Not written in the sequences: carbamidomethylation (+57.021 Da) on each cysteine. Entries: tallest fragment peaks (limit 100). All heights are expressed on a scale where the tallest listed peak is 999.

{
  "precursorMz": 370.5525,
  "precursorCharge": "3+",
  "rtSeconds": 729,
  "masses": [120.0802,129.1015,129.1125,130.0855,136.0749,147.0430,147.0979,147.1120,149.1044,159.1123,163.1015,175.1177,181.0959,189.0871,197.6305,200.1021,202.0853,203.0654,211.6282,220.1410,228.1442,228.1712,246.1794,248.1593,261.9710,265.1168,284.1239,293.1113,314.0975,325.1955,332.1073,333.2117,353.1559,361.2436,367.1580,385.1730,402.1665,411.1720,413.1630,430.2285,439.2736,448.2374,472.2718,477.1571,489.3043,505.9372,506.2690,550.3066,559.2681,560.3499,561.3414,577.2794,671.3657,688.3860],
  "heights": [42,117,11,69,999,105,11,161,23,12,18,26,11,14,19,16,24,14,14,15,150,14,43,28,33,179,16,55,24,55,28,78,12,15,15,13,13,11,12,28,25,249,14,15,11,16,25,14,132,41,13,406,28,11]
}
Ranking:
1. RAPPQAQLTK (0.99)
PTMs: none; Theoretical neutral mass: 1108.6353 Da; Precursor mass error: +0.3 ppm; Observed mass: 1108.636 Da
Fragment assignments: 147.1120 [y1], 248.1593 [y2], 361.2436 [y3], 489.3043 [y4], 688.3860 [y6], 228.1442 [b2], 325.1955 [b3], 163.1015 [b3 2+], 211.6282 [b4 2+], 550.3066 [b5], 129.1015 [y1-H2O], 130.0855 [y1-NH3], 472.2718 [y4-NH3], 671.3657 [y6-NH3], 129.1125 [a1]

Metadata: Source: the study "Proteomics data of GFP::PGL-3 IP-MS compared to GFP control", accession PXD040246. The biological material was derived from Caenorhabditis elegans. Conditions of this sample: material: embryos; treatment: heat stress (26 °C); extract: GFP-Trap immunoprecipitation. Peptides were produced with trypsin as the protease. Instrument = Orbitrap Exploris 480; fragmentation = HCD.